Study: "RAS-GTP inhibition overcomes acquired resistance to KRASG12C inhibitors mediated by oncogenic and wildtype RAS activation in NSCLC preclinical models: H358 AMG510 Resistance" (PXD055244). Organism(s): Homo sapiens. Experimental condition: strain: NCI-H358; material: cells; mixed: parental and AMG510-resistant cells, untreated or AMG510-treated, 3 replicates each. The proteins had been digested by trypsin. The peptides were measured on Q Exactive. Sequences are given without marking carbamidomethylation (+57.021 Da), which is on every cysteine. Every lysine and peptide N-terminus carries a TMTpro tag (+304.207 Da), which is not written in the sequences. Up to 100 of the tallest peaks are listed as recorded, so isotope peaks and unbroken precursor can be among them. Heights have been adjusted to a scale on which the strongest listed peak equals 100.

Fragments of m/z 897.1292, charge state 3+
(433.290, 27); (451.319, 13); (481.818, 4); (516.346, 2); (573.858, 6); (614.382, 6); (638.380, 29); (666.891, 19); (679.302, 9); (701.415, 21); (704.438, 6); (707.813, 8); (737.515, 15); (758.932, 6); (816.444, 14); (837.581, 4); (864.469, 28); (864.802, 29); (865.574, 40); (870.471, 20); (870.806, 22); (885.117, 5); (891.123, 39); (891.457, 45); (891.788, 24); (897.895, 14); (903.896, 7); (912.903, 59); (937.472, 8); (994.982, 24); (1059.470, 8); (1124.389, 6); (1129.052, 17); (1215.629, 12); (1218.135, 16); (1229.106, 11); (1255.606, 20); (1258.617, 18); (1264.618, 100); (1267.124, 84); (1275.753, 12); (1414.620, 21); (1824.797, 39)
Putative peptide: KQPPSEGPSNY[Phospho]DSYK
Posterior probability: 0.99
Theoretical neutral mass: 2688.3618 Da; Intensity explained: 61%; Bond coverage: 12 of 14
Identified fragments:
| m/z | ion |
|---|---|
| 451.319 | y1 +K |
| 614.382 | y2 +Y |
| 701.415 | y3 +S |
| 816.444 | y4 +D |
| 1059.470 | y5 +Y[Phospho] |
| 679.302 | y8^2 +PSN |
| 1414.620 | y9 +G |
| 707.813 | y9^2 |
| 1824.797 | y13 |
| 912.903 | y13^2 |
| 737.515 | b1 +K |
| 865.574 | b2 +Q |
| 433.290 | b2^2 |
| 481.818 | b3^2 +P |
| 573.858 | b5^2 +PS |
| 1275.753 | b6 +E |
| 638.380 | b6^2 |
| 666.891 | b7^2 +G |
| 758.932 | b9^2 +PS |
| 937.472 | b11^2 +NY[Phospho] |
| 994.982 | b12^2 +D |
| 903.896 | y13-18^2 |
| 837.581 | a2 |
| 864.469 | precursor-98^3 |
| 891.123 | precursor-18^3 |
| 864.802 | precursor-98^3 13C |
| 891.457 | precursor-18^3 13C |
| 891.788 | precursor-18^3 13C2 |